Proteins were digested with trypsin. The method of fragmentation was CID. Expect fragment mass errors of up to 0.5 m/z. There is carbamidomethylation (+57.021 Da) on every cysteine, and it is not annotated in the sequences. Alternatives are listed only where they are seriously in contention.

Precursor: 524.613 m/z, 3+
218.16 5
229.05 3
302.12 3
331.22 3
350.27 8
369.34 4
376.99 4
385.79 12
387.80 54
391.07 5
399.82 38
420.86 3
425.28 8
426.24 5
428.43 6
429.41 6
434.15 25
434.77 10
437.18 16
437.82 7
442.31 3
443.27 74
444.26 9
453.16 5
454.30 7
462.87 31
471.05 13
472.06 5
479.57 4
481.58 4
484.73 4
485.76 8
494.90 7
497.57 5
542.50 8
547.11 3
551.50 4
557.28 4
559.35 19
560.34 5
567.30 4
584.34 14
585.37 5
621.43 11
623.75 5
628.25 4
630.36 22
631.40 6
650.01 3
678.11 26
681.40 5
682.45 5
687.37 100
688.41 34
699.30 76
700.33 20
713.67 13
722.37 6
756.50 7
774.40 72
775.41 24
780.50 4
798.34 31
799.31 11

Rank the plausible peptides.
1. QDQVLDVSGADILAK: confident, 99%

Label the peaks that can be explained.
ion	m/z
y7	687.37
b6	699.30
b8 2+	443.27
y8	774.40
y8 2+	387.80
b7 2+	399.82
y7 13C	688.41
b7	798.34
b9-H2O 2+	462.87
b13 2+	678.11
b8-H2O 2+	434.15
y8 13C	775.41
y6	630.36
b6 13C	700.33
y5	559.35
y9 2+	437.18
b5	584.34
b4	471.05
b14 2+ or y14-H2O 2+	713.67
b12 2+	621.43
b7 13C	799.31
y4	444.26
y6 13C	631.40
y14 2+	722.37
y2	218.16
b4 13C	472.06
b4-H2O	453.16
y5 13C	560.34
b5 13C	585.37
y3	331.22

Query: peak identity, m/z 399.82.
m/z 399.82 is labelled b7 2+, which refers to the first 7 residues (QDQVLDV), charge 2+.

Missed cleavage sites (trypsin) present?
No missed sites.